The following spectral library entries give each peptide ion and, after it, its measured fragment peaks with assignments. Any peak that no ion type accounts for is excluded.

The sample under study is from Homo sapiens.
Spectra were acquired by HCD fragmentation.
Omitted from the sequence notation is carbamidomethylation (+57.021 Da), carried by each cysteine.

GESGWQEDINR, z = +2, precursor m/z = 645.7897
101.071	5	immonium Q
102.055	13	immonium E
159.076	40	a2
159.091	69	immonium W
175.119	54	y1
187.071	65	b2
244.107	15	int(GW)
272.134	5	y2-NH3
274.102	6	b3
289.162	25	y2
313.113	11	b4-H2O
402.243	33	y3
459.195	5	int(SGWQ)
480.732	4	y7^2+
489.205	20	a5
499.191	5	b5-H2O
517.201	10	b5
517.273	30	y4
543.746	11	y9-H2O^2+
756.357	5	y6-H2O
757.349	26	y6-NH3
774.372	100	y6
960.450	30	y7
1017.473	32	y8
1104.509	23	y9
Assignment confidence: high

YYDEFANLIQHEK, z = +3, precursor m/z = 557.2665
120.081	14	immonium F
129.102	2	y1-H2O
136.075	100	immonium Y
147.112	3	y1
217.081	8	int(DE-CO)
245.076	17	int(DE)
249.096	4	int(HE-H2O)
251.103	2	int(YD-CO)
258.144	4	y2-H2O
267.108	5	int(HE)
276.155	4	y2
279.097	9	int(YD)
299.138	38	a2
299.172	2	int(ANL)
327.134	4	b2
374.134	2	int(DEF-H2O)
392.145	11	int(DEF)
408.140	6	int(YDE)
413.213	15	y3
441.246	2	y7^2+
442.160	2	b3
463.180	4	int(DEFA)
508.251	1	int(IQHE)
524.249	8	y4-NH3
541.269	10	y4
550.297	6	y9^2+
571.206	1	b4
614.819	2	y10^2+
654.356	18	y5
672.331	7	y11^2+
753.864	2	y12^2+
767.437	9	y6
864.449	3	y7-NH3
881.482	15	y7
935.496	2	y8-NH3
952.522	14	y8
1099.589	5	y9
Assignment confidence: high

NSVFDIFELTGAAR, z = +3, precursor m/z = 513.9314
120.081	71	immonium F
129.066	2	int(GA)
158.092	2	y1-NH3
174.087	10	a2
175.119	19	y1
184.072	2	b2-H2O
187.144	6	int(LT-CO)
197.129	2	int(LT-H2O)
202.082	15	b2
215.139	7	int(LT)
229.131	3	y2-NH3
238.135	8	y5^2+
246.156	6	y2
249.125	6	int(FE-CO)
261.159	3	int(IF)
263.102	6	int(FD)
277.118	13	int(FE)
283.140	12	b3-H2O
301.151	25	b3
317.194	9	y3
357.187	3	y4-NH3
362.171	10	int(VFD)
374.214	78	y4
376.186	7	int(FDI)
423.727	3	y8-H2O^2+
431.190	3	b4-NH3
449.204	2	int(SVFD)
457.251	2	y5-H2O
475.262	100	y5
545.233	3	b5-H2O
563.243	11	b5
570.335	8	y6-H2O
588.346	49	y6
658.318	9	b6-H2O
659.309	8	b6-NH3
676.328	9	b6
699.376	11	y7-H2O
717.389	33	y7
805.387	2	b7-H2O
846.446	8	y8-H2O
864.454	16	y8
935.423	3	b8-NH3
952.439	2	b8
Assignment confidence: high

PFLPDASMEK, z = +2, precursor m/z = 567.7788
120.081	12	immonium F
129.102	13	y1-H2O
130.086	8	y1-NH3
147.113	11	y1
185.092	2	int(PD-CO)
213.087	10	int(PD)
217.134	96	a2
245.129	100	b2
258.145	12	y2-H2O
261.091	3	int(ME)
274.103	3	int(DAS)
276.156	9	y2
284.124	16	int(PDA)
348.122	2	int(SME)
358.213	9	b3
371.156	15	int(PDAS)
389.176	7	y7^2+
407.196	11	y3
419.160	3	int(ASME)
494.228	15	y4
502.196	6	int(PDASM)
565.266	24	y5
631.239	8	int(PDASME)
680.291	9	y6
759.332	8	y7-H2O
777.345	76	y7
872.418	2	y8-H2O
890.429	24	y8
1037.493	9	y9
Assignment confidence: high

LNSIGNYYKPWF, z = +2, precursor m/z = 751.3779
120.081	28	immonium F
136.075	37	immonium Y
159.091	6	immonium W
166.086	17	y1
171.113	5	int(IG)
172.072	12	int(GN)
173.128	24	int(SI-CO)
183.112	28	int(SI-H2O)
200.138	12	a2
201.123	14	int(SI)
202.082	17	int(NS)
211.108	21	b2-NH3
228.134	85	b2
256.143	30	int(PW-CO)
258.144	5	int(SIG)
278.113	11	int(NY)
284.139	68	int(PW)
292.165	40	int(YK)
297.155	100	b3-H2O
298.135	5	b3-NH3
315.165	70	b3
327.132	5	int(YY)
335.135	64	int(GNY)
352.163	18	y2
410.235	5	b4-H2O
441.176	10	int(NYY)
449.217	95	y3
455.228	6	int(YYK)
498.197	27	int(GNYY)
559.300	7	y4-H2O
577.312	34	y4
740.372	22	y5
903.432	11	y6
1017.474	6	y7
1074.496	38	y8
Assignment confidence: high

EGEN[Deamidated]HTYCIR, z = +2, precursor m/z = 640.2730
110.071	29	immonium H
136.076	17	immonium Y
159.077	8	a2
169.061	10	b2-H2O
175.119	31	y1
187.071	14	b2
416.201	11	y6-H2O^2+
425.204	23	y6^2+
448.234	28	y3
473.713	7	y7-H2O^2+
482.719	15	y7^2+
550.187	13	b5-H2O
611.297	37	y4
631.267	16	precursor-H2O^2+
694.334	7	y5-H2O
712.345	100	y5
849.404	30	y6
964.424	15	y7
1093.467	8	y8
Assignment confidence: high